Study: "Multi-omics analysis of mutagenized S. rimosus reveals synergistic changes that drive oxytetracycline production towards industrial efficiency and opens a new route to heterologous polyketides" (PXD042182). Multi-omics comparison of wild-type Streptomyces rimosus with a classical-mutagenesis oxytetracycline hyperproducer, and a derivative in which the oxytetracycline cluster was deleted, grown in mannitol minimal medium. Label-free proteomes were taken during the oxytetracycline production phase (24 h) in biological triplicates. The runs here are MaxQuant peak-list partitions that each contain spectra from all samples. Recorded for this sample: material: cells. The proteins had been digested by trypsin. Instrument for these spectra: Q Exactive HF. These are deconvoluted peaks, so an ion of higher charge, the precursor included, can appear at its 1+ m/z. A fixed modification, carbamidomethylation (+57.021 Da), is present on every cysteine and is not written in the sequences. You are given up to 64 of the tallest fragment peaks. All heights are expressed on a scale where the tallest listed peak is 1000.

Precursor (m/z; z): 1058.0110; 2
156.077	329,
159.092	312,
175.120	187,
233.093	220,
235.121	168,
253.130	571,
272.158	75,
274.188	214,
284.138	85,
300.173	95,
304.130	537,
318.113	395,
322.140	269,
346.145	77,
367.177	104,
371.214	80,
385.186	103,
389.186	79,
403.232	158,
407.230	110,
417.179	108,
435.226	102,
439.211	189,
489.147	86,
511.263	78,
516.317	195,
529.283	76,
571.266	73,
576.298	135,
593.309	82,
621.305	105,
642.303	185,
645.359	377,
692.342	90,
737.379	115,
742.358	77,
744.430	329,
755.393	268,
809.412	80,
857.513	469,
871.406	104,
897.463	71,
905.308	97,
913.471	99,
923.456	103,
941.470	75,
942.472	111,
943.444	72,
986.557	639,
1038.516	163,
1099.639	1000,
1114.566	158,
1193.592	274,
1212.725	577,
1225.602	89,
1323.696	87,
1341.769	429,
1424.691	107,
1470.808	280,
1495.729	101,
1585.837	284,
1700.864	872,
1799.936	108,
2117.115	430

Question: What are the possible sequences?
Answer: YSALWATEPWTWALWPH
Certainty: 99%

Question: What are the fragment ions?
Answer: y_1 at 156.08; imm W at 159.09; b_2-H2O at 233.09; y_2-H2O at 235.12; y_2 at 253.13; b_3-H2O at 304.13; b_3 at 322.14; internal-PWT-H2O at 367.18; internal-PWT at 385.19; a_4 at 407.23; b_4 at 435.23; y_3 at 439.21; internal-PWTW at 571.27; a_5 at 593.31; b_5 at 621.31; internal-PWTWA at 642.30; b_6 at 692.34; internal-PWTWAL at 755.39; y_6 at 809.41; y_9 at 1193.59

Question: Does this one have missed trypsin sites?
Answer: Missed sites: 0.

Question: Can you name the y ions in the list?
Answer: y1, y2, y3, y6 and y9.

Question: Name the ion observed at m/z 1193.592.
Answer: m/z 1193.592 is identified as y_9, representing the last 9 residues (PWTWALWPH), charge 1+.